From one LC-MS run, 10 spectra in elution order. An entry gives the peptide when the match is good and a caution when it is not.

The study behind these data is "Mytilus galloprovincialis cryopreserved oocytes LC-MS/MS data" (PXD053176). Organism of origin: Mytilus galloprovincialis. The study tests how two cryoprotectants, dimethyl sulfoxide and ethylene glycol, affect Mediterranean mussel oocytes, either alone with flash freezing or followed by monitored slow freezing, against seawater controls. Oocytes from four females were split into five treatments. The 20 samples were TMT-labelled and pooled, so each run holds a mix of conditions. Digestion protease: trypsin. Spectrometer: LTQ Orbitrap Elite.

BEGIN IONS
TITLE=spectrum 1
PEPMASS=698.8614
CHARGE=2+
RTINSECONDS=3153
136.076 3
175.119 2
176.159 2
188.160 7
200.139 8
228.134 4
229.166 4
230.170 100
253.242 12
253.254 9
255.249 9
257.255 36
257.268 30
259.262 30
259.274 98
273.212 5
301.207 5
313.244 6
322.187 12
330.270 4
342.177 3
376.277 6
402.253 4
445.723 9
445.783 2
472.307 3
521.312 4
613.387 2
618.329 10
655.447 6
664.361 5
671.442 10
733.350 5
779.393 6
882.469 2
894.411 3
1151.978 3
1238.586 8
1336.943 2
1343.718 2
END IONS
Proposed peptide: [TMT6plex]-ATTN[Deamidated]DC[Carbamidomethyl]QK[TMT6plex] (prob. 90%)
Chemical formula: C51[13C]8H99N13[15N]2O21S
Share of listed intensity explained: 31%
Residues whose order the peaks leave open: C6-Q7
Labelled peaks:
- 230.170: cleaved tag
- 618.329: b4
- 376.277: y1
- 779.393: y4
- 733.350: b5
- 273.212: a1
- 301.207: b1
- 664.361: y3
- 402.253: b2
- 894.411: y5

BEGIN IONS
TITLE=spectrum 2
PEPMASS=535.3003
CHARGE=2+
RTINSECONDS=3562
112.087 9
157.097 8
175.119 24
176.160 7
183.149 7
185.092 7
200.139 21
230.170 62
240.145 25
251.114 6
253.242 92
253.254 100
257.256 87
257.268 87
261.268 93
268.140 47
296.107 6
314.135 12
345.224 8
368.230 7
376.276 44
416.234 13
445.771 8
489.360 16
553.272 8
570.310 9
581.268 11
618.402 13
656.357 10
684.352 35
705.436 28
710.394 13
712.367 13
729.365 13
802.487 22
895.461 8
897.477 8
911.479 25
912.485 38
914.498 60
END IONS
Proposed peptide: [TMT6plex]-EGPGNPIR isolated at M+1 (prob. 80%)
Labelled peaks:
- 230.170: cleaved tag
- 684.352: b5
- 175.119: y1
- 416.234: b2
- 710.394: y7
- 656.357: a5
- 112.087: immonium R-NH3
- 570.310: b4
- 368.230: y3-NH3

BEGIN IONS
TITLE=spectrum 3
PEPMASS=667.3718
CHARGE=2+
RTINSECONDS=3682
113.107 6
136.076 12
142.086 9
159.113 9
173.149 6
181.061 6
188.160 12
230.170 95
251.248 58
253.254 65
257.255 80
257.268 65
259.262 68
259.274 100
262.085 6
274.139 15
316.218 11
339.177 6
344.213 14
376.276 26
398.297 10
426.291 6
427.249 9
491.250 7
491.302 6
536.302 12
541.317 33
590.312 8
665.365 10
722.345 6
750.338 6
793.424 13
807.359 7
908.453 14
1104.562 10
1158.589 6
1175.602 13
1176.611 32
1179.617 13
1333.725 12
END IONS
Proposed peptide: [TMT6plex]-PVDQSSDK[TMT6plex] (prob. 85%)
Chemical formula: C51[13C]8H98N12[15N]2O20
Share of listed intensity explained: 24%
Protein: Vitellogenin (MGAL_10B083961, A0A8B6F3S5)
Residues whose order the peaks leave open: P1-V2
Labelled peaks:
- 230.170: cleaved tag
- 541.317: b3
- 376.276: y1
- 908.453: y6
- 793.424: y5
- 665.365: y4
- 398.297: a2
- 426.291: b2
- 491.302: y2

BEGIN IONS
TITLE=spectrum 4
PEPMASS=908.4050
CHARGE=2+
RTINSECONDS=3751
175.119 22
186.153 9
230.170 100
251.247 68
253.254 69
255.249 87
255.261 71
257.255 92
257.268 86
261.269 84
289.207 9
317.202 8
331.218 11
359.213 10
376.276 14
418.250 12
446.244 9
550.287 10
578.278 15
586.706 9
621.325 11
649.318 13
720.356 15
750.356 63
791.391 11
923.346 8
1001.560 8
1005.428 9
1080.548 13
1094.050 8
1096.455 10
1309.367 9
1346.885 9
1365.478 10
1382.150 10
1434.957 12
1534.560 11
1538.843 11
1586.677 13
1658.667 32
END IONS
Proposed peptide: [TMT6plex]-STC[Carbamidomethyl]AAAC[Carbamidomethyl]DGSSC[Carbamidomethyl]AIR (prob. 99%)
Chemical formula: C66[13C]4H119N22[15N]O27S3
Share of listed intensity explained: 28%
Protein: Vitelline envelope sperm lysin receptor C-terminal domain-containing protein (MGAL_10B065699, A0A8B6EYP3)
Residues whose order the peaks leave open: C7-D8, G9-I14
Labelled peaks:
- 230.170: cleaved tag
- 750.356: y7
- 175.119: y1
- 578.278: b3
- 720.356: b5
- 649.318: b4
- 418.250: b2
- 621.325: a4
- 791.391: b6
- 1096.455: y10
- 550.287: a3
- 289.207: a1
- 317.202: b1

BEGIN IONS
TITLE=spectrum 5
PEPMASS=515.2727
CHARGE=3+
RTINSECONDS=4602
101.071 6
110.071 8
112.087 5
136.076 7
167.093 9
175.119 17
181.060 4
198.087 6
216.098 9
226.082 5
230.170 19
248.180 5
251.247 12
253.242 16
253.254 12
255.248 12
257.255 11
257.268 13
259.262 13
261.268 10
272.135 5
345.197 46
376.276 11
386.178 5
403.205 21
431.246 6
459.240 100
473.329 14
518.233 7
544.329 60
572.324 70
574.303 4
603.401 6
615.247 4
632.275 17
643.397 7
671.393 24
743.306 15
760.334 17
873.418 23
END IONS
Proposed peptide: [TMT6plex]-N[Deamidated]NIVIQNDNNR (prob. 98%)
Chemical formula: C60[13C]4H107N20[15N]O23
Share of listed intensity explained: 72%
Residues whose order the peaks leave open: none
Labelled peaks:
- 459.240: b2
- 572.324: b3
- 544.329: a3
- 345.197: b1
- 671.393: b4
- 873.418: y7
- 403.205: y3
- 230.170: cleaved tag
- 632.275: y5
- 175.119: y1
- 760.334: y6
- 743.306: y6-NH3
- 518.233: y4
- 643.397: a4
- 431.246: a2
- 101.071: immonium Q
- 386.178: y3-NH3
- 112.087: immonium R-NH3
- 272.135: y2-NH3
- 615.247: y5-NH3

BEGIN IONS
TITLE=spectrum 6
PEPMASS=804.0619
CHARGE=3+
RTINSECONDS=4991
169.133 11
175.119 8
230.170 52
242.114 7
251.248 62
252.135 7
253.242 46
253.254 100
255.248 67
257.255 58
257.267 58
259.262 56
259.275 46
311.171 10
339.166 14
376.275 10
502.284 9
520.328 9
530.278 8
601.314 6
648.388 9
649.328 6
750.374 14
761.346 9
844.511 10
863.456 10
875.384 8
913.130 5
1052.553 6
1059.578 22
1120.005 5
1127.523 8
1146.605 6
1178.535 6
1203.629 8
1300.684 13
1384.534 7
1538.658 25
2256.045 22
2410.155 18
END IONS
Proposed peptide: [TMT6plex]-GNEAC[Carbamidomethyl]NVTGPEGEPVQGSK[TMT6plex] + a sodium ion in place of a proton (+21.982 Da) (site open) (prob. 40%)
Labelled peaks:
- 230.170: cleaved tag
- 2410.155: prec
- 844.511: y6
- 376.275: y1
- 761.346: b5
- 520.328: y3
- 502.284: a3
- 648.388: y4
- 530.278: b3
- 875.384: b6
- 601.314: b4
- 1052.553: y8

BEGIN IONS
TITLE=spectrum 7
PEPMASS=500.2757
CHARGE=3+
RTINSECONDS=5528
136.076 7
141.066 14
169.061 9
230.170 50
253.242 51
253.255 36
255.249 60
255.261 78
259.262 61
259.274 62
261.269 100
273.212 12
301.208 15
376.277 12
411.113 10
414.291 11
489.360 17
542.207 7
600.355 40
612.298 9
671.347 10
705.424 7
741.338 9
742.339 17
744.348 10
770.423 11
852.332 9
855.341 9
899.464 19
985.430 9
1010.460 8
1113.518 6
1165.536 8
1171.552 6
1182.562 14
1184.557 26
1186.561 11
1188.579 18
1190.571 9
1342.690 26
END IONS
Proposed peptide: [TMT6plex]-ALADEGSDIK[TMT6plex] + a sodium ion in place of a proton (+21.982 Da) (site open) (prob. 90%)
Labelled peaks:
- 230.170: cleaved tag
- 600.355: b4
- 899.464: y6
- 489.360: y2
- 301.208: b1
- 273.212: a1
- 376.277: y1
- 770.423: y5
- 414.291: b2
- 1010.460: b8

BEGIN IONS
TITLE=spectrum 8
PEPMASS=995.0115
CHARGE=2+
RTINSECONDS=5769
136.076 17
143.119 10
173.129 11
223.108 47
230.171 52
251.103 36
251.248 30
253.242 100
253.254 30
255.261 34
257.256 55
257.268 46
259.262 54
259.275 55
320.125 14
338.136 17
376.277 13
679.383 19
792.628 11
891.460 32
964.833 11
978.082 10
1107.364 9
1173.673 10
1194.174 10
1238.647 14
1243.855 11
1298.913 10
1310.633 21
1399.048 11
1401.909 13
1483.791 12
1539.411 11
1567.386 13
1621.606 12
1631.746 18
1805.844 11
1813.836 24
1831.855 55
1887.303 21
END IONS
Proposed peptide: SYSIGASYLRPDESSK[TMT6plex] (prob. 85%)
Chemical formula: C84[13C]4H138N21[15N]O30
Share of listed intensity explained: 27%
Residues whose order the peaks leave open: S1-Y2, I4-R10, P11-D12, E13-S15
Labelled peaks:
- 230.171: cleaved tag
- 223.108: a2
- 251.103: b2
- 891.460: y6
- 1310.633: b12
- 679.383: y4
- 338.136: b3
- 136.076: immonium Y
- 320.125: b3-H2O
- 376.277: y1

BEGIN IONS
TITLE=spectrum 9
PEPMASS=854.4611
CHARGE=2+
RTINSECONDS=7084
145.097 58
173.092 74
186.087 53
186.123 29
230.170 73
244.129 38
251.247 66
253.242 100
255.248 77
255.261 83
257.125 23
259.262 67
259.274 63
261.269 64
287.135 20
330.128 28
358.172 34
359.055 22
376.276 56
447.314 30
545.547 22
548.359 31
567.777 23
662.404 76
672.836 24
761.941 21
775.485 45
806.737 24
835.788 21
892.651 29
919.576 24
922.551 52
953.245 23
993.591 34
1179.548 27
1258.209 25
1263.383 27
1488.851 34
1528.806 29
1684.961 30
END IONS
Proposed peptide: TAANVEEAFINTAK[TMT6plex] (prob. 99%)
Chemical formula: C72[13C]4H123N18[15N]O25
Share of listed intensity explained: 40%
Protein: Beta-galactosidase (MGAL_10B090828, A0A8B6G6H2)
Residues whose order the peaks leave open: T1-A2, V5-E7
Labelled peaks:
- 662.404: y4
- 173.092: b2
- 230.170: cleaved tag
- 145.097: a2
- 376.276: y1
- 922.551: y6
- 775.485: y5
- 244.129: b3
- 358.172: b4
- 993.591: y7
- 548.359: y3
- 447.314: y2
- 330.128: int(EEA)
- 257.125: int(AAN)
- 287.135: int(NTA)

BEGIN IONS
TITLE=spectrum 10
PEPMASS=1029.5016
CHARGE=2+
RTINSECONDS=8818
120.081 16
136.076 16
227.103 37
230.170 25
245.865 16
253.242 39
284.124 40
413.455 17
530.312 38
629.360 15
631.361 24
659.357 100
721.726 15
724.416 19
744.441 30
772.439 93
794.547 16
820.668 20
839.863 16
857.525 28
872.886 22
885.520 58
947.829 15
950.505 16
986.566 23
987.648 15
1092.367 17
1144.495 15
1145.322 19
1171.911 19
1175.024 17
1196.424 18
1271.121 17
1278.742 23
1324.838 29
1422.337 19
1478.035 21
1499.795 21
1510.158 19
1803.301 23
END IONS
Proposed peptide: K[TMT6plex]GDEIITGPEMYFEAE (prob. 60%); alternatively [TMT6plex]-KGDEIITGPEMYFEAE (prob. 5%)
Labelled peaks (top candidate):
- 659.357: b4
- 772.439: b5
- 885.520: b6
- 284.124: int(GPE)
- 530.312: b3
- 744.441: a5
- 857.525: a6
- 230.170: cleaved tag
- 631.361: a4
- 986.566: b7
- 136.076: immonium Y
- 120.081: immonium F